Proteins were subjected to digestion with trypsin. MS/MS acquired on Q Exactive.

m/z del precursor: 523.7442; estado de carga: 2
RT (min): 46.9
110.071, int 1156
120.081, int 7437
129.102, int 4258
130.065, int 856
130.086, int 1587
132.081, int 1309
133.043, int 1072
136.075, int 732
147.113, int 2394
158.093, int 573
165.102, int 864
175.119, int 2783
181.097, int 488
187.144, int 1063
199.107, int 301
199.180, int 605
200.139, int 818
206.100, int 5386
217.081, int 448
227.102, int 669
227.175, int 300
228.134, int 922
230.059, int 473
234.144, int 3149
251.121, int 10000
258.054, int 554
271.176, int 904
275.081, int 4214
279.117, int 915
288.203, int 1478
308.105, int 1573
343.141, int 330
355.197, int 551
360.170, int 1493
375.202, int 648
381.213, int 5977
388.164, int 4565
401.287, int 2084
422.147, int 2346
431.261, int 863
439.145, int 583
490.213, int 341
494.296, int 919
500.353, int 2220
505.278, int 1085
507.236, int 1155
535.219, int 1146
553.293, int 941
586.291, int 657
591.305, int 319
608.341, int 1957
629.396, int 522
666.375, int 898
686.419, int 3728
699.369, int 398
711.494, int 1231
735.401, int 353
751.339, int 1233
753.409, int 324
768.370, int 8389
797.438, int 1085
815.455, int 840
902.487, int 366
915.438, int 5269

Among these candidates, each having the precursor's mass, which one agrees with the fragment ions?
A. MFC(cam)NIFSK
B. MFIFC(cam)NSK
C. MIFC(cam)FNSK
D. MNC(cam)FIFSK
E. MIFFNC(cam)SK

Choice A, MFC(cam)NIFSK.

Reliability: secure, 99%
Interpreted peaks:
251.121  a2+
768.370  y6+
120.081  imm(F)
381.213  y3+
915.438  y7+
388.164  int. C(cam)NI
129.102  y1-H2O+
275.081  int. C(cam)N
234.144  y2+
147.113  y1+
422.147  int. FC(cam)N
608.341  y5+
130.086  y1-NH3+
308.105  int. FC(cam)
751.339  y6-NH3+
133.043  imm(C(cam))
228.134  int. NI
494.296  y4+
279.117  b2+
200.139  int. NI-CO
375.202  int. NIF
439.145  b3+